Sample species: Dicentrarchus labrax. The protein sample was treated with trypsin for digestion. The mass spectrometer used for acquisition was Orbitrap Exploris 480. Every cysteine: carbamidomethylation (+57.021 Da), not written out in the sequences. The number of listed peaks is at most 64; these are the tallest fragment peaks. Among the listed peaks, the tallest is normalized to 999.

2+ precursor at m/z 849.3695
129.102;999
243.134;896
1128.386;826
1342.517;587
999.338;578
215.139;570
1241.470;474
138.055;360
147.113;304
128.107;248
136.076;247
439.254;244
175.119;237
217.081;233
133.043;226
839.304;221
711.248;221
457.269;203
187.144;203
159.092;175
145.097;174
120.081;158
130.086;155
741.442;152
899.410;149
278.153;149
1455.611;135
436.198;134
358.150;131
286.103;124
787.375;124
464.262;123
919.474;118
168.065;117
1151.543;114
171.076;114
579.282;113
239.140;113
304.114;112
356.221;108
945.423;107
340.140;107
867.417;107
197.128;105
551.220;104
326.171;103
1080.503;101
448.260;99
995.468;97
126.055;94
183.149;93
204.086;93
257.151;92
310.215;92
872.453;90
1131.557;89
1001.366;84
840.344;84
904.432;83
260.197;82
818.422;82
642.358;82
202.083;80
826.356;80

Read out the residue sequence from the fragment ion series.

Precursor m/z 849.3695 at 2+ works out to 1696.724 Da neutral mass.

y series, read from the C-terminus, starting from water plus a proton (19.018):
y1 175.119: +156.101 = R
y3 436.198: +261.079 = tentatively C(+57.02) + T, or M(+15.99) + N, order unknown
y4 551.220: +115.022 = D
y5 711.248: +160.028 = C(+57.02)
y6 839.304: +128.056 = Q
y7 999.338: +160.034 = C(+57.02)
y8 1128.386: +129.048 = E
y9 1241.470: +113.084 = L/I
y10 1342.517: +101.047 = T
y11 1455.611: +113.094 = L/I
Last y ion to whole peptide (MH+): 242.12 = tentatively E + L/I, or K + N, or N + Q, order unknown

b series read N-terminus first; origin at a proton (1.007):
b2 243.134: +242.127 = tentatively E + L/I, or K + N, order unknown
b3 356.221: +113.087 = L/I
b4 457.269: +101.048 = T

So far the sequence reads [242.127]LTLECQCD[261.079]R, with masses in place of the unread parts. Any L could be I.

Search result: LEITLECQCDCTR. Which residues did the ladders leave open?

- LE: calculated 242.127, observed 242.127
- C(+57.02)T: calculated 261.078, observed 261.079
Peptide mass: 1696.722 Da (calculated).

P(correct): 0.99
Matched peaks: [(175.119, "y1"), (436.198, "y3"), (551.220, "y4"), (711.248, "y5"), (839.304, "y6"), (999.338, "y7"), (1128.386, "y8"), (1241.470, "y9"), (1342.517, "y10"), (1455.611, "y11"), (243.134, "b2"), (356.221, "b3"), (457.269, "b4"), (439.254, "b4-H2O"), (215.139, "a2"), (133.043, "imm C(cam)")]